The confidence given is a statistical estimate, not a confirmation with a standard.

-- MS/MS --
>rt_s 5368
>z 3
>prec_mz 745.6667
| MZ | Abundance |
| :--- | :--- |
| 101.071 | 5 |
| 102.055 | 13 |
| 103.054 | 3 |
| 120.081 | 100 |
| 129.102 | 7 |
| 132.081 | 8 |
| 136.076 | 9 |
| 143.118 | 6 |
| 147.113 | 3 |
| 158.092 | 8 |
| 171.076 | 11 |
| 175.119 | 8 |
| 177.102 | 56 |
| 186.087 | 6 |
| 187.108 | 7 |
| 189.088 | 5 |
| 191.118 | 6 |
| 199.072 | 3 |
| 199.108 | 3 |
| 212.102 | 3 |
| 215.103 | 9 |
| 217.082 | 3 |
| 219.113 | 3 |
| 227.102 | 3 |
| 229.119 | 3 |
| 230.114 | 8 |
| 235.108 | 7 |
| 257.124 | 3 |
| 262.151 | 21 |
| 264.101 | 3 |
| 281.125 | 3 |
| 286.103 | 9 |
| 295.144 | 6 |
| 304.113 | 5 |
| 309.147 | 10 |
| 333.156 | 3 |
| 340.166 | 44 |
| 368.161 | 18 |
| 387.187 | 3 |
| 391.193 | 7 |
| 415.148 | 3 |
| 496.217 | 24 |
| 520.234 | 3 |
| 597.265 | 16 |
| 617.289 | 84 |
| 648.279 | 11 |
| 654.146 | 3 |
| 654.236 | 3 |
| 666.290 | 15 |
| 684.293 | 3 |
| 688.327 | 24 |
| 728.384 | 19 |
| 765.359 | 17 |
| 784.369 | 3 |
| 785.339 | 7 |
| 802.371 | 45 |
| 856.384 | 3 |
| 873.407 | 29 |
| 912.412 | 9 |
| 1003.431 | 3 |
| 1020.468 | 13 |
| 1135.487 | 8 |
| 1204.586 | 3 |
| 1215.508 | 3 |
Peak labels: 101.071 (immonium Q), 102.055 (immonium E), 120.081 (immonium F), 136.076 (immonium Y), 158.092 (y1-NH3), 171.076 (int(TS-H2O)), 175.119 (y1), 177.102 (a1), 186.087 (int(AN)), 187.108 (int(SV)), 189.088 (int(TS)), 191.118 (int(FA-CO)), 199.072 (int(ES-H2O)), 199.108 (int(PE-CO)), 212.102 (int(QT-H2O)), 217.082 (int(ES)), 219.113 (int(FA)), 227.102 (int(PE)), 229.119 (int(VE)), 230.114 (int(QT)), 257.124 (int(ANA)), 262.151 (y2), 286.103 (int(STD-H2O)), 304.113 (int(STD)), 309.147 (y5^2+), 333.156 (int(FAN)), 340.166 (a2), 368.161 (b2), 391.193 (y3), 496.217 (b3), 520.234 (y4), 597.265 (b4), 617.289 (y5), 666.290 (b5-H2O), 684.293 (b5), 688.327 (y6), 765.359 (b6-H2O), 785.339 (y7-NH3), 802.371 (y7), 856.384 (y8-NH3), 873.407 (y8), 912.412 (b7), 1020.468 (y9), 1135.487 (y10), 1215.508 (b10)
Assignment: (+57.02)-FYQTSVESTDFANAPEESR
Confidence: likely, 70%
Other contenders: none in contention

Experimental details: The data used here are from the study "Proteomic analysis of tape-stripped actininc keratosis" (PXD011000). Material from Homo sapiens was analysed. Sample conditions: material: skin stratum corneum (tape strip); clinical group: normal skin. Proteolysis: trypsin. Fragmentation was carried out by HCD, with Q Exactive as the instrument.